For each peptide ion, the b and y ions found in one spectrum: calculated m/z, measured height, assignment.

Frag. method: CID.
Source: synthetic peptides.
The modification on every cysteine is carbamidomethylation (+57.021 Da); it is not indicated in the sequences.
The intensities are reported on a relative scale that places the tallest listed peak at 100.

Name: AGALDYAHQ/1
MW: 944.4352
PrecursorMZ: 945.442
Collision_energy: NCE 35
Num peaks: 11
284.135 7 y2
355.172 5 y3
428.214 1 b5
518.236 14 y4
591.277 3 b6
633.263 7 y5
662.314 8 b7
746.347 5 y6
799.373 100 b8
817.384 14 y7
874.405 1 y8

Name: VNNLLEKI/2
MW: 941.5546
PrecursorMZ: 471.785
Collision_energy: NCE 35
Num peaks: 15
214.119 45 b2
260.197 60 y2
328.162 23 b3
365.229 2 y6^2
389.239 54 y3
406.237 46 b7^2
422.250 10 y7^2
441.246 53 b4
502.324 98 y4
554.330 35 b5
615.408 31 y5
683.372 67 b6
729.451 100 y6
811.467 67 b7
843.493 26 y7

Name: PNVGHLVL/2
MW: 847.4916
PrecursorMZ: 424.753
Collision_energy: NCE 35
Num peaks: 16
132.102 6 y1
212.103 10 b2
231.170 13 y2
253.130 2 b5^2
309.672 53 b6^2
311.171 7 b3
344.254 4 y3
359.206 100 b7^2
368.193 7 b4
481.313 1 y4
505.252 13 b5
538.335 7 y5
618.336 39 b6
637.403 9 y6
717.404 20 b7
751.446 4 y7

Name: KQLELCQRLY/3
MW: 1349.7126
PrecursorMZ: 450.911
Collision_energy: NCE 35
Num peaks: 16
182.081 24 y1
290.166 4 y4^2
295.165 5 y2
306.689 7 b5^2
370.245 30 b3
386.705 43 b6^2
426.723 12 y6^2
491.245 8 y7^2
499.287 17 b4
528.785 16 b8^2
547.787 5 y8^2
579.325 51 y4
585.327 100 b9^2
612.372 22 b5
739.356 9 y5
772.402 11 b6

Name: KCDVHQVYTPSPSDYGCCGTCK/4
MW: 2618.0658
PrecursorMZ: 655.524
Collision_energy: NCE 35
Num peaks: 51
307.143 7 y2
313.125 3 y5^2
384.677 2 b6^2
393.141 8 y6^2
404.160 7 b3
408.191 5 y3
421.651 16 y7^2
434.211 4 b7^2
439.208 2 b11^3
465.213 14 y4
471.559 1 b12^3
500.570 7 b13^3
503.228 27 b4
515.742 6 b8^2
538.912 11 b14^3
560.696 14 y9^2
566.266 24 b9^2
593.267 39 b15^3
604.212 2 y10^2
612.274 19 b16^3
614.793 2 b10^2
625.243 25 y5
640.287 15 b5
658.309 3 b11^2
665.617 5 b17^3
696.255 2 y12^2
706.835 3 b12^2
718.961 13 b18^3
737.968 11 b19^3
739.312 5 y19^3
744.781 2 y13^2
750.351 18 b13^2
768.346 3 b6
771.651 21 b20^3
777.654 3 y20^3
785.274 19 y6
795.305 2 y14^2
807.865 100 b14^2
824.994 21 b21^3
842.295 49 y7
867.414 4 b7
876.837 2 y15^2
889.396 31 b15^2
917.907 8 b16^2
926.371 3 y16^2
997.922 6 b17^2
1005.359 10 y8
1030.477 2 b8
1120.386 5 y9
1131.525 1 b9
1207.418 1 y10

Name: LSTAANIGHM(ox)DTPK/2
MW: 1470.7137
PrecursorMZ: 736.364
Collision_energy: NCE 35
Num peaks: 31
244.166 10 y2
302.171 1 b3
345.213 14 y3
373.208 2 b4
444.245 5 b5
457.724 1 y8^2
460.240 5 y4
506.748 1 b10^2
514.745 5 y9^2
550.264 9 y10^2
558.288 10 b6
564.261 1 b11^2
585.782 14 y11^2
607.276 12 y5
614.785 3 b12^2
636.306 50 y12^2
663.311 2 b13^2
671.372 16 b7
679.822 26 y13^2
728.394 12 b8
744.334 10 y6
801.356 100 y7
865.453 10 b9
914.440 28 y8
1012.488 6 b10
1028.483 45 y9
1099.520 20 y10
1127.515 26 b11
1170.557 6 y11
1228.563 29 b12
1271.605 1 y12

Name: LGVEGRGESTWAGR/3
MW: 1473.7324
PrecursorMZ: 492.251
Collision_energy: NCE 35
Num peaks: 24
171.113 7 b2
175.119 3 y1
232.140 3 y2
245.132 4 y4^2
270.181 7 b3
295.656 2 y5^2
303.178 14 y3
339.172 2 y6^2
399.224 14 b4
403.693 2 y7^2
443.225 4 b9^2
456.245 3 b5
489.257 3 y4
510.254 2 y9^2
538.765 31 y10^2
586.788 5 b11^2
590.305 4 y5
603.286 85 y11^2
622.307 3 b12^2
652.821 38 y12^2
677.337 7 y6
681.331 100 y13^2
798.410 3 b8
986.490 1 b10

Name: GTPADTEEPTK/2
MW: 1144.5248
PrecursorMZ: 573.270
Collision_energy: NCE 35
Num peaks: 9
345.213 4 y3
474.256 2 y4
494.235 100 y9^2
543.241 1 b6
672.284 1 b7
704.346 2 y6
801.326 3 b8
819.373 3 y7
987.463 4 y9

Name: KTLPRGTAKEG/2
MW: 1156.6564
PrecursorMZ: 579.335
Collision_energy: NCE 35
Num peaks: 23
205.082 4 y2
230.150 2 b2
281.645 5 y6^2
298.698 5 b5^2
333.177 9 y3
343.234 5 b3
404.214 5 y4
408.222 4 y8^2
413.251 2 b8^2
464.764 12 y9^2
477.298 73 b9^2
505.262 5 y5
515.288 55 y10^2
541.819 100 b10^2
562.283 33 y6
596.388 6 b5
718.384 2 y7
754.457 4 b7
815.437 59 y8
825.494 27 b8
928.521 28 y9
953.589 19 b9
1029.569 28 y10

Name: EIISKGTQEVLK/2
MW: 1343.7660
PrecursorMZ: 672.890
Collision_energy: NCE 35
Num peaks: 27
243.134 18 b2
260.197 11 y2
356.218 11 b3
359.265 11 y3
443.250 7 b4
451.769 21 y8^2
488.308 9 y4
493.761 5 b9^2
495.285 23 y9^2
543.295 9 b10^2
551.827 77 y10^2
571.345 9 b5
599.838 7 b11^2
608.369 30 y11^2
616.366 9 y5
628.366 52 b6
717.414 14 y6
729.414 4 b7
774.436 100 y7
857.473 4 b8
902.531 23 y8
986.515 5 b9
989.563 55 y9
1085.584 9 b10
1102.647 18 y10
1198.668 11 b11
1215.731 2 y11

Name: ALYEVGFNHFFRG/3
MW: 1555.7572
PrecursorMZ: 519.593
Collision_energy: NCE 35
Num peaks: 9
185.128 5 b2
348.192 2 b3
462.727 3 y7^2
477.234 3 b4
491.238 12 y8^2
540.772 10 y9^2
576.303 4 b5
605.294 13 y10^2
686.825 100 y11^2